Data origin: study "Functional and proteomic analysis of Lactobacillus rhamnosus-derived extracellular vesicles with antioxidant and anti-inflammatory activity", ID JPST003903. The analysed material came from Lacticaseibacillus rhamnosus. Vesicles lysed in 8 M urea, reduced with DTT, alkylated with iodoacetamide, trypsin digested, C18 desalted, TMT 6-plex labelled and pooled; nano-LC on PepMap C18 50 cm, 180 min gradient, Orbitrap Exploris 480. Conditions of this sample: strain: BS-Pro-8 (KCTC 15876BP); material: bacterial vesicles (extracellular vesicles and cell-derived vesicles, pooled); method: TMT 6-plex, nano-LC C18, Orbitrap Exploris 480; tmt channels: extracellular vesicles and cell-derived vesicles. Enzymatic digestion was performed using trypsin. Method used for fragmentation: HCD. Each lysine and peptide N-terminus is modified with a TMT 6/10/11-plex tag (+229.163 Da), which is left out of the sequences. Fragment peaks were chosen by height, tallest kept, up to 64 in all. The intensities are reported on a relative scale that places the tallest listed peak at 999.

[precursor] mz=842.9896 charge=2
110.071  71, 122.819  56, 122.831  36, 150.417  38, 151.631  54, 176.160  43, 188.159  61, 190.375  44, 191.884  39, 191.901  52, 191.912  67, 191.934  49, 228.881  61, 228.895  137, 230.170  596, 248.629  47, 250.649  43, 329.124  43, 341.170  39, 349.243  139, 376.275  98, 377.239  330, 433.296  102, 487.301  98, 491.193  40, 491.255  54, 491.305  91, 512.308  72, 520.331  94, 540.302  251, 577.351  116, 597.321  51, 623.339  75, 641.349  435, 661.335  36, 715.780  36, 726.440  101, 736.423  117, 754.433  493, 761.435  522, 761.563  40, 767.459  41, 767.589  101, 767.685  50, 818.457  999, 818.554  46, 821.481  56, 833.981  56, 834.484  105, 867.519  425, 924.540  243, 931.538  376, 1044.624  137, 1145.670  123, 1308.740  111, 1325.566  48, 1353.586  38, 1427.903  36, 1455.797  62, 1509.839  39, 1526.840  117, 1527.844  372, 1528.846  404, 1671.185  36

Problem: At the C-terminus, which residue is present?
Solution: Lysine, i.e. K.

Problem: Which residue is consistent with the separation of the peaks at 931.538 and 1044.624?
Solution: The match is leucine or isoleucine (L/I): gap 113.086, residue mass 113.084.

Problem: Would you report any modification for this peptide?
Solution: No modification to report.

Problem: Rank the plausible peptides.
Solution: FYTLLGPSGSGK, probability 0.99

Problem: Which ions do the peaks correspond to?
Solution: 230.170 is cleaved tag; 349.243 is a1; 376.275 is y1; 377.239 is b1; 433.296 is y2; 512.308 is a2; 520.331 is y3; 540.302 is b2; 577.351 is y4; 623.339 is b3-H2O; 641.349 is b3; 726.440 is a4; 736.423 is b4-H2O; 754.433 is b4; 761.435 is y6; 818.457 is y7; 833.981 is precursor-H2O 2+; 834.484 is precursor-H2O 2+ isotope; 867.519 is b5; 924.540 is b6; 931.538 is y8; 1044.624 is y9; 1145.670 is y10; 1308.740 is y11

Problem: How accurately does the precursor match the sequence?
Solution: The mass error is +2.7 ppm, as the calculated m/z is 842.9874.

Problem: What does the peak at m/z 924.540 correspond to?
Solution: At m/z 924.540: b6, corresponding to the first 6 residues (FYTLLG), charge 1+.

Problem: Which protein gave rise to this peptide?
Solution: ABC-type quaternary amine transporter (BWR10_04575, A0AAX0K4L9), residues 33 to 44 (not unique: other genes encoding it, 1).

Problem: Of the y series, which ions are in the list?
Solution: y1, y2, y3, y4, y6, y7, y8, y9, y10 and y11.